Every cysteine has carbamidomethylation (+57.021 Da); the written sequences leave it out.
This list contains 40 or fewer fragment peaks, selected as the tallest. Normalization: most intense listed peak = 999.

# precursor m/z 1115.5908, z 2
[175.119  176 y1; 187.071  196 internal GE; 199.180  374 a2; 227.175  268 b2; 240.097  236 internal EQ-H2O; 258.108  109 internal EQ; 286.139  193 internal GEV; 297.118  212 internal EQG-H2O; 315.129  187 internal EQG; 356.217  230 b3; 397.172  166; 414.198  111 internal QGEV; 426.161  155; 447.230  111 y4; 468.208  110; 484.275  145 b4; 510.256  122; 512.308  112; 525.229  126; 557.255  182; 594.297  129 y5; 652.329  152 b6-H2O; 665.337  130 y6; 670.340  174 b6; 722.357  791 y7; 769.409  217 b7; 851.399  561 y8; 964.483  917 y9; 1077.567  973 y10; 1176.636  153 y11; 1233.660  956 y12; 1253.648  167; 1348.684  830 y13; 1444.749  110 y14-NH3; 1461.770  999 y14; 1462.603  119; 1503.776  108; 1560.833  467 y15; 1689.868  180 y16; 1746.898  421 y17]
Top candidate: LIEQGEVLDGVILEGAFNSAR (confidence 99%)
Modified residues: none
Chemical formula: C98H160N26O33
Calculated monoisotopic mass: 2229.1641 Da
Error: +1.3 ppm
Intensity explained: 89%
Cleavages seen: 17 of 20
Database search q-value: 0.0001
Precursor neutral mass: 2229.167 Da
Stretches of unproven order: N18-A20

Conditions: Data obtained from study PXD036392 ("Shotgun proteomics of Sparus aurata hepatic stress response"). The analysed material came from Sparus aurata. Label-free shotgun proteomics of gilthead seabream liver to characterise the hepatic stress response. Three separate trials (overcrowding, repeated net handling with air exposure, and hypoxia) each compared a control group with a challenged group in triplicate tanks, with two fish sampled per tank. Conditions of this sample: material: liver; trial: net handling; time: 45 days. The protease here was trypsin. Instrument for these spectra: Q Exactive.